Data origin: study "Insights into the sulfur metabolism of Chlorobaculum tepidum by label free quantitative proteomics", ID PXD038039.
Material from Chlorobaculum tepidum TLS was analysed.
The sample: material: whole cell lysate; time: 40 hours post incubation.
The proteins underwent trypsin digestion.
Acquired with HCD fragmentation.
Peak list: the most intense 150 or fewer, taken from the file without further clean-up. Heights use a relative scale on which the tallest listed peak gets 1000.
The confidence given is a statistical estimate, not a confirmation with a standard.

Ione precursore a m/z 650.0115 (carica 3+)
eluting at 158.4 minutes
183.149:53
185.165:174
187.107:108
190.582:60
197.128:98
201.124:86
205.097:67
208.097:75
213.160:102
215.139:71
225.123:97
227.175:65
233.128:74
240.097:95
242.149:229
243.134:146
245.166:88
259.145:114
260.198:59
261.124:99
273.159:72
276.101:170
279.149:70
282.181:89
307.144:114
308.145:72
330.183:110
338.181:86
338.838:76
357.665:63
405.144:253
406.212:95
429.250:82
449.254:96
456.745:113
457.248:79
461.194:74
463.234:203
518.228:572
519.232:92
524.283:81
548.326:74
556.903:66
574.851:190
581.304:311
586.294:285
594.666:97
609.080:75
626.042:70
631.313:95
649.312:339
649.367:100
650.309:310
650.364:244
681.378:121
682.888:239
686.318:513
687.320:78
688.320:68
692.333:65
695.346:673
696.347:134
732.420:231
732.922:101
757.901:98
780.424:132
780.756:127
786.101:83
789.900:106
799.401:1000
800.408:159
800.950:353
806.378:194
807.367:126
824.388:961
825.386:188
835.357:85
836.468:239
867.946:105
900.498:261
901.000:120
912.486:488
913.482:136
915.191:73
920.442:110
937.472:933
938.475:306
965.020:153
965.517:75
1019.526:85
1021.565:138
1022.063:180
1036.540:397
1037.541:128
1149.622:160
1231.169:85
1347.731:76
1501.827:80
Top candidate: M[+15.9949]QEIPAILVLENGSVYR
Confidence in the match: 0.99
Next best: none close
Mods: oxidation on M1 | Chemical formula: C86H142N22O27S | Calculated mass: 1947.0135 Da | Mass error: -0.5 ppm | Bond coverage: 12 of 16 | Protein match: Carbamoyl phosphate synthase small chain (carA, Q8KGA2) | Location: 1-17 | Protein's organism: Chlorobaculum tepidum | Order not fixed by the main ion series: M1-Q2, P5-A6, S14-V15, Y16-R17
Matched peaks: y2 (338.18) | y4 (524.28) | y5 (581.30) | y6 (695.35) | y7 (824.39) | y8 (937.47) | y9 (1036.54) | y10 (1149.62) | b2 (276.10) | b3 (405.14) | b4 (518.23) | b6 (686.32) | b7 (799.40) | b8 (912.49) | y7-H2O (806.38) | y7-NH3 (807.37) | y8-NH3 (920.44) | int. LV-CO (185.17) | int. SV (187.11) | int. LV (213.16) | int. EI-CO (215.14) | int. EI-H2O (225.12) | int. IL (227.18) | int. EI (243.13) | int. IPA (282.18) | b4 M+1 (519.23) | b6 M+1 (687.32) | b6 M+2 (688.32) | y6 M+1 (696.35) | b7 M+1 (800.41) | y7 M+1 (825.39) | b8 M+1 (913.48) | y8 M+1 (938.48) | y9 M+1 (1037.54)